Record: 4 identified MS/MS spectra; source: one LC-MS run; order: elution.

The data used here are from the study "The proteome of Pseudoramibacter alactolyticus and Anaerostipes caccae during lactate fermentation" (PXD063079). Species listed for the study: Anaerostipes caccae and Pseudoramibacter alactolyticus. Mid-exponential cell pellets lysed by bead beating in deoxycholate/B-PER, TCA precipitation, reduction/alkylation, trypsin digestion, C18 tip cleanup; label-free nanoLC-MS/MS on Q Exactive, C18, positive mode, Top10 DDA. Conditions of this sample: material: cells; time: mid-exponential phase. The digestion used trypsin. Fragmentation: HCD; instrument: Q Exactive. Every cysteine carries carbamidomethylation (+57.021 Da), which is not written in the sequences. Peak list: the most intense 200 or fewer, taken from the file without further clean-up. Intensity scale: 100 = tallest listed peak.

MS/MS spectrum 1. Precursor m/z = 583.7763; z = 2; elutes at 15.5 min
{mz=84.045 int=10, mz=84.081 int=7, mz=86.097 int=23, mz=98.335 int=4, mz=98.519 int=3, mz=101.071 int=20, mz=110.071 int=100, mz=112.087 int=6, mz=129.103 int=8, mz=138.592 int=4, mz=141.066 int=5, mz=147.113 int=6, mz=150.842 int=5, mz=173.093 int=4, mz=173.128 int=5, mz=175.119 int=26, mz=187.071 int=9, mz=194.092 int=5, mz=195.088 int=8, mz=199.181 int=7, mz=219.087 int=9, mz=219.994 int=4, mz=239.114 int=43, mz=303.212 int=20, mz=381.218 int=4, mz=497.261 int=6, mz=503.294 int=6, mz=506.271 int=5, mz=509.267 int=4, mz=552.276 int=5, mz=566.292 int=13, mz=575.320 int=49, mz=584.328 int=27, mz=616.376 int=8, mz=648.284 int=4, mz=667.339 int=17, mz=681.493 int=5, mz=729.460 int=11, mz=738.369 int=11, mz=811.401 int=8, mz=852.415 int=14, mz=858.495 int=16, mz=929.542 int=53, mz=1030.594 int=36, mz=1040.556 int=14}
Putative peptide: ADQNATGQSFK - good
PTMs: none; Precursor mass error: +1.4 ppm; Intensity explained: 19%; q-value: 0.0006; Stretches of unproven order: A1-D2, S9-F10
Peak assignments: 84.05: Imm-Q-NH3 | 84.08: Imm-K-NH3 | 101.07: Imm-Q | 129.10: y1-H2O | 147.11: y1 | 187.07: b2 | 381.22: y3 | 509.27: y4 | 566.29: y5 | 667.34: y6 | 738.37: y7 | 852.42: y8
Probable co-eluting peptide: HTAEIIAEKR, charge 2, m/z 584.33; its peaks: 175.12: y1 | 239.11: b2 | 303.21: y2 | 503.29: y4 | 552.28: b5 | 616.38: y5 | 729.46: y6 | 929.54: y8

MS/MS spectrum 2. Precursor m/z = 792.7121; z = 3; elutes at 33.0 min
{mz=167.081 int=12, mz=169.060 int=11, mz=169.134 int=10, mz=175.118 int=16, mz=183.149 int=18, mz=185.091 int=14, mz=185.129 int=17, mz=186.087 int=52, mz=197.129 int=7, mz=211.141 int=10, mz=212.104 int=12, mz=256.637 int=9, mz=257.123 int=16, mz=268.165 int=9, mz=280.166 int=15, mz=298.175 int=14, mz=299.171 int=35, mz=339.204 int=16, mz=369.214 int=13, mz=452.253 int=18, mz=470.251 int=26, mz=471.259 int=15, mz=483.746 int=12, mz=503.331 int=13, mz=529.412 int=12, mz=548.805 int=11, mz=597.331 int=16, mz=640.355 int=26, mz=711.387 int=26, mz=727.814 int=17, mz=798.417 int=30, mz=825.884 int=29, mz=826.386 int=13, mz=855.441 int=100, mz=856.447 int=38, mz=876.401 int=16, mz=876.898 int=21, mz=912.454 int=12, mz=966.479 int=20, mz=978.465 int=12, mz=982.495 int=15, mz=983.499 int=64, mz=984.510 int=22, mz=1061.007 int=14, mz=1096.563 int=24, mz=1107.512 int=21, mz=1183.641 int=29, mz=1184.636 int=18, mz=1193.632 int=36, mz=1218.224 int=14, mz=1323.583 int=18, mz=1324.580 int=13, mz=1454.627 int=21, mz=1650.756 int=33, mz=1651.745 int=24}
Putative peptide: ANAPSLATPVMDTEMNDDKTVR - good
PTMs: none; Precursor mass error: +2.0 ppm; Intensity explained: 32%; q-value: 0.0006; Stretches of unproven order: A1-N2, P4-A7, P9-V10, D12-T13, M15-D18, K19-V21
Peak assignments: 169.06: b2-NH3 | 175.12: y1 | 186.09: b2 | 257.12: b3 | 280.17: int(PSL-H2O) | 298.18: int(PSL) | 369.21: int(APSL) | 503.33: y4 | 727.81: y12++ | 825.88: y14++ | 826.39: y14++ isotope | 876.40: y15++ | 876.90: y15++ isotope | 978.47: y8 | 1107.51: y9 | 1323.58: y11 | 1324.58: y11 isotope | 1454.63: y12 | 1650.76: y14

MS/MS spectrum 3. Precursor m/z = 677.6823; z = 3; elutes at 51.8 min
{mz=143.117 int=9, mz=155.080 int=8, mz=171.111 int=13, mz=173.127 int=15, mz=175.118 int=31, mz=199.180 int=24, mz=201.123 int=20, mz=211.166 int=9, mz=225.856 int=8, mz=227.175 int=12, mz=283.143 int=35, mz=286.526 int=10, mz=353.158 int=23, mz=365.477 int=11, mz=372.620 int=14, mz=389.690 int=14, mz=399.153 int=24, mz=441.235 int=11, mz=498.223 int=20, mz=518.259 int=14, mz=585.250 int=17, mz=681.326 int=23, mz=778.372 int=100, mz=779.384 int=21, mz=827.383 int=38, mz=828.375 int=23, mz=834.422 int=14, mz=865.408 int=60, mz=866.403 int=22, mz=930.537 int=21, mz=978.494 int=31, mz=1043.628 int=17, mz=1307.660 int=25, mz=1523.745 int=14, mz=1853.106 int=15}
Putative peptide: ILPGDEVSLELSPYDLDR - good
PTMs: none; Precursor mass error: +2.1 ppm; Intensity explained: 57%; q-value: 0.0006; Stretches of unproven order: P3-V7, S8-E10, D15-D17
Peak assignments: 155.08: int(PG) | 173.13: int(SL-CO) | 175.12: y1 | 199.18: a2 | 201.12: int(SL) | 227.18: b2 | 389.69: y6++ | 399.15: int(PGDE) | 498.22: int(PGDEV) | 518.26: y4 | 585.25: int(PGDEVS) | 681.33: y5 | 778.37: y6 | 865.41: y7 | 978.49: y8 | 1307.66: y11

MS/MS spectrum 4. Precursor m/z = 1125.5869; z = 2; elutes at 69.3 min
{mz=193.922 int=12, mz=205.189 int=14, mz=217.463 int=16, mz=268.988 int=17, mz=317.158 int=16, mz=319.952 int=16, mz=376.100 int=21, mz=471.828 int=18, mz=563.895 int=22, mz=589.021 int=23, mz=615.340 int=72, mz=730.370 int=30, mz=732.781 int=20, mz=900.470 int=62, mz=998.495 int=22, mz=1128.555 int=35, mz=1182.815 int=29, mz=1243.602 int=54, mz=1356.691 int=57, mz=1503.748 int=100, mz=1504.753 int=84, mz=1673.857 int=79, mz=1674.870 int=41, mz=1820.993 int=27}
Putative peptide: TITNFGIFIDLDGIDGFVHR - good
PTMs: none; Precursor mass error: +5.0 ppm; Intensity explained: 65%; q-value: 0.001; Stretches of unproven order: T1-F5, G6-I7, D10-D12, G13-I14, G16-R20
Peak assignments: 615.34: y5 | 730.37: y6 | 900.47: y8 | 1243.60: y11 | 1356.69: y12 | 1503.75: y13 | 1504.75: y13 isotope | 1673.86: y15 | 1674.87: y15 isotope